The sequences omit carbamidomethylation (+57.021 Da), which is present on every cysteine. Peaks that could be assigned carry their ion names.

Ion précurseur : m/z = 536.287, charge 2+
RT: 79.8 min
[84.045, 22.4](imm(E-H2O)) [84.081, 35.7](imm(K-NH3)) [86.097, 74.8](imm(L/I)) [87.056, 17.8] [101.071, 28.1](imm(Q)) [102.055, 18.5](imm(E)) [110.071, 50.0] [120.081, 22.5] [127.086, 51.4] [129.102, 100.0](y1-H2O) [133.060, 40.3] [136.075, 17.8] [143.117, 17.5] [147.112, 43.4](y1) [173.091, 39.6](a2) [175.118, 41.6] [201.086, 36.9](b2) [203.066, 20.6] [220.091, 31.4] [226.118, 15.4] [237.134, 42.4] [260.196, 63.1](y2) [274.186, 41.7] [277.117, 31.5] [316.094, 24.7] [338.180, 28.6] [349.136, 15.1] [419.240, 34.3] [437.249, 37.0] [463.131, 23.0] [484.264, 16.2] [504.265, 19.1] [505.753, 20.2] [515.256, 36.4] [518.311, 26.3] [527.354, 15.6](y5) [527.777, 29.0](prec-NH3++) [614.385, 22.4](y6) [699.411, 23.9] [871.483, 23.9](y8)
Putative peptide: AEEQSPGIIK [99%]
Theoretical neutral mass: 1070.5608 Da; Matched intensity: 43%; Precursor neutral mass: 1070.559 Da

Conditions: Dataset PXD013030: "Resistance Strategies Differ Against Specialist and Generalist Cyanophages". Proteins extracted in 2% SDC with sonication, reduced, alkylated and digested twice with trypsin, desalted on C18 tips; label-free reverse-phase nanoLC (180 min gradient) on a Q Exactive Plus, positive mode, top-10 HCD. Sample conditions: organism: Synechococcus; treatment: cyanophage infection. Cleaved with trypsin. The fragments were produced by HCD.